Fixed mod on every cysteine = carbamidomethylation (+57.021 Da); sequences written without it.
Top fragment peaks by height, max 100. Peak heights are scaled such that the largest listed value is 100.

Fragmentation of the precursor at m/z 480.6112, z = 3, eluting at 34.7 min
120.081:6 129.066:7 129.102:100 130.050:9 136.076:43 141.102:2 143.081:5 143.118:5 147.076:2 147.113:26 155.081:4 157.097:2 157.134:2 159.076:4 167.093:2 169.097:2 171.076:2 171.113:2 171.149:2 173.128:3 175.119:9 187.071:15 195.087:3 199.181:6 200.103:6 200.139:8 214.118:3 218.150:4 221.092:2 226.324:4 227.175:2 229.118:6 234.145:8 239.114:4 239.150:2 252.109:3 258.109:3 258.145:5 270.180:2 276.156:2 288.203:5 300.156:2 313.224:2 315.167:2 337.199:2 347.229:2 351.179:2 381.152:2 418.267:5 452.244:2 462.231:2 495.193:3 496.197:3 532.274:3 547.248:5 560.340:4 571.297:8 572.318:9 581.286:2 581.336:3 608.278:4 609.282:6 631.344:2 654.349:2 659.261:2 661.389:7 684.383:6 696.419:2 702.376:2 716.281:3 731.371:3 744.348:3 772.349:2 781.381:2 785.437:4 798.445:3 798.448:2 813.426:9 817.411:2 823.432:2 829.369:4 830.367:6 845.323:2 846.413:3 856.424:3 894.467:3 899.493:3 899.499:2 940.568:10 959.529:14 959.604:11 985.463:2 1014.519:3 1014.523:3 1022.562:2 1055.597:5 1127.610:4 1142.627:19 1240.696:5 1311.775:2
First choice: AKLLDTHTAAALSK
Confidence in the match: 90%
Alternatives: nothing close
Calculated monoisotopic mass: 1438.8144 Da
Mass error: -1.8 ppm
Share of listed intensity explained: 32%
Bond coverage: 11 of 13
Protein: NADH:ubiquinone oxidoreductase subunit V3 (Ndufv3, G3V644)
Protein's organism: Rattus norvegicus
Precursor neutral mass: 1438.812 Da
Residues the ladder does not order: A1-K2
Annotation:
129.102  y1-H2O
147.113  y1
200.139  b2
234.145  y2
313.224  b3
347.229  y3
418.267  y4
560.340  y6
661.389  y7
798.445  y8
899.493  y9
1014.523  y10
1022.562  b10
1127.610  y11
1240.696  y12

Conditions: The biological material was derived from Rattus norvegicus. The sample: strain: Brown Norway; material: visual cortex. Proteolysis: trypsin. Run on Orbitrap Exploris 480.